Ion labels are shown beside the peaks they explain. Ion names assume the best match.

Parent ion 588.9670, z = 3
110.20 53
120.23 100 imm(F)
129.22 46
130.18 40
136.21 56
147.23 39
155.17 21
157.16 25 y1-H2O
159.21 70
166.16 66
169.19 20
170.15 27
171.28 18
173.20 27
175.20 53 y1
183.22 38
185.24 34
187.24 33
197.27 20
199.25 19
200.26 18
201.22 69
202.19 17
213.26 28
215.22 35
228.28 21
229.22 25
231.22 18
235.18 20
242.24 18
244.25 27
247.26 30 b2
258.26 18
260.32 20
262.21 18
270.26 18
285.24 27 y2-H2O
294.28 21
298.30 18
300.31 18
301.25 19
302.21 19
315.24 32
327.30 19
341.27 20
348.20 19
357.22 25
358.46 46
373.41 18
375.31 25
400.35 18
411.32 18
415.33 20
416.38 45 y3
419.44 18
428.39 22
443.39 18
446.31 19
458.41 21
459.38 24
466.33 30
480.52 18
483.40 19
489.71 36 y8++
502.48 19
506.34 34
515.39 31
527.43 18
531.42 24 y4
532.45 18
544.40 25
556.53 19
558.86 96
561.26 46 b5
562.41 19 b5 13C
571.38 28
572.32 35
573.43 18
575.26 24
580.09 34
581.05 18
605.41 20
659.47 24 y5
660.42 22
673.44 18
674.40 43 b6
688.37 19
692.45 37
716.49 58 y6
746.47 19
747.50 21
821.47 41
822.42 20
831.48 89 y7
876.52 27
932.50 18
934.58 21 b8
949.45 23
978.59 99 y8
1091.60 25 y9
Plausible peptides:
#1 VM(ox)AENLLFN(deam)GQDLKR - 0.98
Modifications: oxidation on M2 and deamidation on N9
Precursor mass error: -4.8 ppm
Share of listed intensity explained: 25%
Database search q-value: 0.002
Residues the ladder does not order: V1-M2, A3-N5, L13-K14

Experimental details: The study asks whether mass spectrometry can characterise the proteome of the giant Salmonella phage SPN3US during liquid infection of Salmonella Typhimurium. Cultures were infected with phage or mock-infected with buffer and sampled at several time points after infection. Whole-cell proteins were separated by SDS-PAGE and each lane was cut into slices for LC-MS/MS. Proteins were cut into peptides with trypsin. Measurements were performed with Orbitrap Fusion Lumos as the instrument. The fragment scans are low resolution (about ±0.5 m/z).